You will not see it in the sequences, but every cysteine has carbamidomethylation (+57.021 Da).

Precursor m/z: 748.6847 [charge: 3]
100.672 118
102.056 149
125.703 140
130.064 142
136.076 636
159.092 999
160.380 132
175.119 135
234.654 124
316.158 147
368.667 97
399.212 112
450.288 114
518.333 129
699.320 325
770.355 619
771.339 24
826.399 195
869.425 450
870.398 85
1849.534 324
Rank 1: TPAELANEYEAWVAANDSHR (prob. 0.90)
Modified residues: none
Mass error: +3.5 ppm
Matched intensity: 70%
Protein: Multiple sugar transport system substrate-binding protein (HMPREF9195_01391, A0AA87NRL8)
Protein positions: 415-434
Stretches of unproven order: T1-E8, Y9-W12, A15-D17, S18-H19
Peak labels:
102.056 → immonium E
136.076 → immonium Y
159.092 → immonium W
175.119 → y1
399.212 → y3
699.320 → y6
770.355 → y7
826.399 → b8
869.425 → y8

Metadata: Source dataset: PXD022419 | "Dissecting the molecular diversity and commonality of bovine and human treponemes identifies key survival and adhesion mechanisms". Experimental condition: material: cell pellet. Protease for the digest: trypsin. The instrument used was Q Exactive.